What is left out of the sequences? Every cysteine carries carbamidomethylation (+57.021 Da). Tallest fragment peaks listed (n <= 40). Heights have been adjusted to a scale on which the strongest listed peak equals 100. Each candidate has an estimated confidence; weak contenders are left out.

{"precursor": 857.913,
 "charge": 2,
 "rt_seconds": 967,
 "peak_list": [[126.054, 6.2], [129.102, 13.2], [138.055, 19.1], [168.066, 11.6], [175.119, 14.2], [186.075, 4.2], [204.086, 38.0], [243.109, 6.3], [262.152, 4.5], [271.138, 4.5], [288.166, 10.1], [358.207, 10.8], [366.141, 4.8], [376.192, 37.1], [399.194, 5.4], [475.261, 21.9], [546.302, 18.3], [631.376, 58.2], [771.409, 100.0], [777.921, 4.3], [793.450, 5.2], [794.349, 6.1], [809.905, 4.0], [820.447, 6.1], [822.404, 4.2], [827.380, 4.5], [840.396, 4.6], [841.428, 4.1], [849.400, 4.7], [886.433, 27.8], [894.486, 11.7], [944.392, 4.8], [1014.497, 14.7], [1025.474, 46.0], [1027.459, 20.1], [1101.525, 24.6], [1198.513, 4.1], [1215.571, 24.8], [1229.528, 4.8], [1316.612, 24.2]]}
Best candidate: VGNQTNSQDPQAVNSR
Match probability: 99%
Alternatives: -
Molecular formula: C67H111N25O28
Calculated monoisotopic mass: 1713.8030 Da
Intensity explained: 55%
Bonds covered: 12 of 15
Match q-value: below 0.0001
Measured neutral mass: 1713.811 Da
Stretches of unproven order: V1-N3, P10-Q11
Fragment assignments: 175.119 -> y1; 262.152 -> y2; 376.192 -> y3; 475.261 -> y4; 546.302 -> y5; 771.409 -> y7; 886.433 -> y8; 1014.497 -> y9; 1101.525 -> y10; 1215.571 -> y11; 1316.612 -> y12; 271.138 -> b3; 399.194 -> b4; 944.392 -> b9; 129.102 -> a2; 849.400 -> parent-NH3++; 243.109 -> int. NQ

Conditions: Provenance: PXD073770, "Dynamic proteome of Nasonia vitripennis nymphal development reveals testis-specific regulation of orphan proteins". The sample material stems from Nasonia vitripennis. Digestion: trypsin. What were the spectra measured on? Q Exactive HF.